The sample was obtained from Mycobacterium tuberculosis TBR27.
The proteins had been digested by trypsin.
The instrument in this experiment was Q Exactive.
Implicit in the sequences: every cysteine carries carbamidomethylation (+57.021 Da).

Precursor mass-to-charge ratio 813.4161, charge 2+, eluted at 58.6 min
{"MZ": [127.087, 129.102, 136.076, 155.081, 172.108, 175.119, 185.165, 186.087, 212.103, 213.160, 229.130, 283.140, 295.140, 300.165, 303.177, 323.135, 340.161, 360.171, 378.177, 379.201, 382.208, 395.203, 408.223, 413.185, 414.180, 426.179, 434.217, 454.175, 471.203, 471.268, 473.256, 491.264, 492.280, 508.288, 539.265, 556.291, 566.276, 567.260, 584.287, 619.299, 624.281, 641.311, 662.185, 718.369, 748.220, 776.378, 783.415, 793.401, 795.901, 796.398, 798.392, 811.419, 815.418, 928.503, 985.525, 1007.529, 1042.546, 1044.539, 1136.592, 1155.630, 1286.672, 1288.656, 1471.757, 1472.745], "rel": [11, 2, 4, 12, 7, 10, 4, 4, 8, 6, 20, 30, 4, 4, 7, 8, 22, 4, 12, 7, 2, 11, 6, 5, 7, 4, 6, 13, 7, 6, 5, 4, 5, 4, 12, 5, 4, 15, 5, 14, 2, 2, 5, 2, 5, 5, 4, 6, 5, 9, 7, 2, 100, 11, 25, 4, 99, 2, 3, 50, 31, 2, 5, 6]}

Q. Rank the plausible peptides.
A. GPGQMLGGLPVGQMGAR (confident)

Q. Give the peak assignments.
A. y_1 = 175.119, y_3 = 303.177, y_4 = 434.217, y_6 = 619.299, y_7 = 718.369, y_8 = 815.418, y_9 = 928.503, y_10 = 985.525, y_11 = 1042.546, y_12 = 1155.630, y_13 = 1286.672, y_15 = 1471.757, b_2 = 155.081, b_3 = 212.103, b_4 = 340.161, b_5 = 471.203, b_6 = 584.287, b_7 = 641.311, b_9 = 811.419, b_11 = 1007.529, y_2-NH3 = 229.130, y_8-NH3 = 798.392, b_4-NH3 = 323.135, b_5-NH3 = 454.175, b_6-H2O = 566.276, b_6-NH3 = 567.260, b_7-NH3 = 624.281, b_9-H2O = 793.401, a_2 = 127.087, a_6 = 556.291, a_9 = 783.415, internal GQ = 186.087, internal PGQ = 283.140, internal PVGQ = 382.208, internal PGQM = 414.180, y_15+i = 1472.745

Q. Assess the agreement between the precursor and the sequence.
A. We calculate m/z 813.4162, so the error is -0.1 ppm.

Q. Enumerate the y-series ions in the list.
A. y1, y3, y4, y6, y7, y8, y9, y10, y11, y12, y13 and y15.

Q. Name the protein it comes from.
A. PPE family protein PPE18 (PPE18, L7N675), residues 350 to 366.

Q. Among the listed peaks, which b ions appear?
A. b2, b3, b4, b5, b6, b7, b9 and b11.